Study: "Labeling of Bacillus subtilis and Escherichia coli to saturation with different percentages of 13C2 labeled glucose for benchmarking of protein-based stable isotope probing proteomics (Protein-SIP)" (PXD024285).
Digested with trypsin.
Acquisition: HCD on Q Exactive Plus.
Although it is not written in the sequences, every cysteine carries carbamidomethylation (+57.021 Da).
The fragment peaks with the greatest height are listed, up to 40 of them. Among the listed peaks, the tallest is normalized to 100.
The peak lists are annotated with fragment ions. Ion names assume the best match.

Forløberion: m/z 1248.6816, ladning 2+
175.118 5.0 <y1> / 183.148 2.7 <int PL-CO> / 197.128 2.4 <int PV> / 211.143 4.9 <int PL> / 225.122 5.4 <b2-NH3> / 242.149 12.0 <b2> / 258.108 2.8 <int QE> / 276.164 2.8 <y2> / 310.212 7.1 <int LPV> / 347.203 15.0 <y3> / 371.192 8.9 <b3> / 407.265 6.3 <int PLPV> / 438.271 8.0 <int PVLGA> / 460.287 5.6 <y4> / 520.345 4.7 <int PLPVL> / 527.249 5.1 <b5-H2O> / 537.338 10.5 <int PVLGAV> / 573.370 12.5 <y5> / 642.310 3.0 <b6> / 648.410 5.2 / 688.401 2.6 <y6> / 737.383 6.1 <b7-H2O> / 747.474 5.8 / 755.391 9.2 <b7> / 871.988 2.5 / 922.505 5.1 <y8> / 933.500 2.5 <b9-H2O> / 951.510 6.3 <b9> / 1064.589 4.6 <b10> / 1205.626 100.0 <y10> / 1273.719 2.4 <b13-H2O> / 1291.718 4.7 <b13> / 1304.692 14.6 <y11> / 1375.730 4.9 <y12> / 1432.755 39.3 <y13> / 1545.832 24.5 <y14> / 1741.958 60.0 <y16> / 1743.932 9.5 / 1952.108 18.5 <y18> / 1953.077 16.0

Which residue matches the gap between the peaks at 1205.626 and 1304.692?
For a gap of 99.066, the match is valine (V), with residue mass 99.068.

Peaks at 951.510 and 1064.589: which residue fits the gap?
The gap is 113.079, which matches leucine or isoleucine (L/I), residue mass 113.084.

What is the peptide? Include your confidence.
LQESSPLPVLGAVPWSFDLIATR [confident]

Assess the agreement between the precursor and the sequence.
Taking 1248.6785 as the calculated m/z, the error equals +2.5 ppm.

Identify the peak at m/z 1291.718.
m/z 1291.718 represents b13, namely the first 13 residues (LQESSPLPVLGAV), charge 1+.